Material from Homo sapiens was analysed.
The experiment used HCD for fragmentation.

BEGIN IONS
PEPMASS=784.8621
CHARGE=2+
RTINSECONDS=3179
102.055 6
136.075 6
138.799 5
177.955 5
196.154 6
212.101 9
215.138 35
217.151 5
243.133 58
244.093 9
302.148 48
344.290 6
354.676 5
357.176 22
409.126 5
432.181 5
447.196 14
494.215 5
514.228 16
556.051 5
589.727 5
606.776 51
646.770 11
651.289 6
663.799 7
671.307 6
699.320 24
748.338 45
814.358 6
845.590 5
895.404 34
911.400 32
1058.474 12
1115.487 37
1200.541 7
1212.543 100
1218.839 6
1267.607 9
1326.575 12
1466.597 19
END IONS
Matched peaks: y2 (302.148), y4 (514.228), y5 (651.289), y6 (748.338), y7 (895.404), y8 (1058.474), y9 (1115.487), y10 (1212.543), y10++ (606.776), y11 (1326.575), y11++ (663.799), b2 (243.133), b3 (357.176), a2 (215.138), internal-NP (212.101), internal-EN (244.093), internal-PHPD (447.196), internal-PGYFPH (699.320), E immonium (102.055), Y immonium (136.075)
First choice: LENPGYFPHPDPW
Confidence in the match: 0.99
Close rivals: none
Modifications: none
Molecular formula: C76H97N17O20
Calculated monoisotopic mass: 1567.7096 Da
Measured neutral mass: 1567.710 Da